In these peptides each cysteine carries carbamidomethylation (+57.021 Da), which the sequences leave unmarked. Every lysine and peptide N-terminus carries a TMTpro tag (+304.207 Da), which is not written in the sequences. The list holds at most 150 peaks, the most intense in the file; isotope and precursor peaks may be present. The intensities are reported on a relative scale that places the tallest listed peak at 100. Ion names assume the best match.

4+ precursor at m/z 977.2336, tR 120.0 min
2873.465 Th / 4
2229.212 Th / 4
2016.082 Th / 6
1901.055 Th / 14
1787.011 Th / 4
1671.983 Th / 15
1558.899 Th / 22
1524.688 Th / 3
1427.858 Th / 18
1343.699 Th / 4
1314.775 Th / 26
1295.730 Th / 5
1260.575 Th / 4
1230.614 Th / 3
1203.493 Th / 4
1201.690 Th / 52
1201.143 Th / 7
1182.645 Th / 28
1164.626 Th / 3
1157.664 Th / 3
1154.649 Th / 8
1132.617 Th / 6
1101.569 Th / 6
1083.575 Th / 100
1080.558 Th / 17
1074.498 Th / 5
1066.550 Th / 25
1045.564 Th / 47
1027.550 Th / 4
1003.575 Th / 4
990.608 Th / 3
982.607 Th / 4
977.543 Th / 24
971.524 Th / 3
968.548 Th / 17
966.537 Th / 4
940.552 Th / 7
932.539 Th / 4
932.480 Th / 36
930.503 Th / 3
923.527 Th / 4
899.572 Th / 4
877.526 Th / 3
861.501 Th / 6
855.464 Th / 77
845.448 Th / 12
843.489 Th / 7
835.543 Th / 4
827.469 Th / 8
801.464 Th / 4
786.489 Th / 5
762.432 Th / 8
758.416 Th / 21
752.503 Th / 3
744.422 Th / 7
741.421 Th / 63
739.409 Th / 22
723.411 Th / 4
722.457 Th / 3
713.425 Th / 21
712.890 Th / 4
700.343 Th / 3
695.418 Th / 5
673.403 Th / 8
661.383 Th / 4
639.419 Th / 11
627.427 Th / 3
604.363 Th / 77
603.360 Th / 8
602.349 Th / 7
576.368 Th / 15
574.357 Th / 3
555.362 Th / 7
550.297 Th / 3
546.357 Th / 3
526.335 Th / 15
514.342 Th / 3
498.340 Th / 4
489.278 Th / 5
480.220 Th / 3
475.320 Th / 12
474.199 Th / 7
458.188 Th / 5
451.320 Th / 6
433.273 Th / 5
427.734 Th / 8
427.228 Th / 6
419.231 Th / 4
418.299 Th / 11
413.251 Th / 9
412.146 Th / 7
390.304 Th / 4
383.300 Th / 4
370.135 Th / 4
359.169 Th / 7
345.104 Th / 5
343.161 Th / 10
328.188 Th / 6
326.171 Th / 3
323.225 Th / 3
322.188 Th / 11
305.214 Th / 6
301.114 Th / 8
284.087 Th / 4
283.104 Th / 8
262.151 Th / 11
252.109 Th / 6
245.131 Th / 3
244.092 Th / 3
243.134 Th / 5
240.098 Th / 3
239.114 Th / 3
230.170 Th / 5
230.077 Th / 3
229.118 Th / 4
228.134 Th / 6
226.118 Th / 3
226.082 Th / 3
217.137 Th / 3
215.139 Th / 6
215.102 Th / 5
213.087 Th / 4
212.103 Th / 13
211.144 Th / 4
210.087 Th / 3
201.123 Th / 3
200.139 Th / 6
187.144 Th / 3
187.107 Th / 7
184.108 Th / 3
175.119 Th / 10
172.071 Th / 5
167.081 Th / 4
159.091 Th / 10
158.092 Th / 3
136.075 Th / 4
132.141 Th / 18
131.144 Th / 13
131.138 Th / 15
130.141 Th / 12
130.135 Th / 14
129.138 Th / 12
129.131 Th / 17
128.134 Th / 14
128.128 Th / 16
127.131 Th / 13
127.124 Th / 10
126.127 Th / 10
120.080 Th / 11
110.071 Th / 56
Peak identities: 110.071: imm. H, 132.141: reporter ion, 129.131: reporter ion, 128.128: reporter ion, 131.138: reporter ion, 130.135: reporter ion, 128.134: reporter ion, 131.144: reporter ion, 127.131: reporter ion, 130.141: reporter ion, 129.138: reporter ion, 120.080: imm. F, 322.188: y2+, 127.124: reporter ion, 126.127: reporter ion, 159.091: imm. W, 175.119: y1+, 762.432: b4+, 744.422: b4-H2O+, 843.489: b5-H2O+, 305.214: whole tag, 1132.617: b8+, 861.501: b5+, 1074.498: y9+, 433.273: b1+, 136.075: imm. Y, 932.539: b6+, 1260.575: y10+, 661.383: b3+, 1003.575: b7+, 158.092: y1-NH3+, 1524.688: y12+, 546.357: b2+, 550.297: y4+
Ranked matches: {"QIDTVAAEWPAQTNYLYLTYWGNTHDLDFR": "probable"}
Modified residues: only the fixed ones; Elemental formula: C174[13C]7H258N42[15N]2O53; Calculated mass: 3904.9021 Da; Explained intensity: 22%; Bonds covered: 14 of 29; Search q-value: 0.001

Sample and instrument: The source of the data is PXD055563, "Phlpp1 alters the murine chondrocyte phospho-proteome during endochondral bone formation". In terms of species, the sample is from Mus musculus. Sample details: material: chondrocytes; extract: total protein (unenriched); fraction: 07. Digested with trypsin. The data come from Orbitrap Fusion Lumos.